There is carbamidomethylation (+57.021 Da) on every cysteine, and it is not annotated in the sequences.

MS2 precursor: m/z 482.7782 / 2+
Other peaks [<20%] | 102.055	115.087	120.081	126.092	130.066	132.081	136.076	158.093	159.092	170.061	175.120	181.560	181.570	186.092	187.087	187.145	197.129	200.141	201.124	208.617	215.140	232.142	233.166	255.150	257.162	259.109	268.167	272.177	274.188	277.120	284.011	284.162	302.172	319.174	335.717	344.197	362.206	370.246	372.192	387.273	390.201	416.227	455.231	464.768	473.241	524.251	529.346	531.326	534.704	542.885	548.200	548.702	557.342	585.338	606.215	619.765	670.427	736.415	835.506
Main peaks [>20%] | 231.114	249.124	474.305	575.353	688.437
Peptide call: EFLTSLVR
ID confidence: 99%
Close rivals: none close
Monoisotopic mass: 963.5389 Da
Precursor error: +3.0 ppm
Cleavages seen: 7 of 7
Protein: Maintenance of mitochondrial morphology protein 1 (MMM1, P41800)
Residues: 151-158
Protein's organism: Saccharomyces cerevisiae
Measured neutral mass: 963.542 Da
Peak annotations: a1 102.055 | immonium F 120.081 | y1-17 158.093 | y1 175.120 | int LT-28 187.145 | int LT-18 197.129 | int SL 201.124 | int LT 215.140 | a2 249.124 | y2-17 257.162 | b2-18 259.109 | y2 274.188 | b2 277.120 | int LTS-18 284.162 | int LTS 302.172 | y6-18^2+ 335.717 | a3 362.206 | y3-17 370.246 | b3-18 372.192 | y3 387.273 | b3 390.201 | b4-18 473.241 | y4 474.305 | y5-18 557.342 | y5 575.353 | y6-18 670.427 | y6 688.437 | y7 835.506

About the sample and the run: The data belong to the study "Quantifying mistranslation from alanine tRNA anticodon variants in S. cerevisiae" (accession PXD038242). Biological source: Saccharomyces cerevisiae. Proteins were subjected to digestion with trypsin. Mass spectrometer: Orbitrap Eclipse. Fragmentation method: HCD.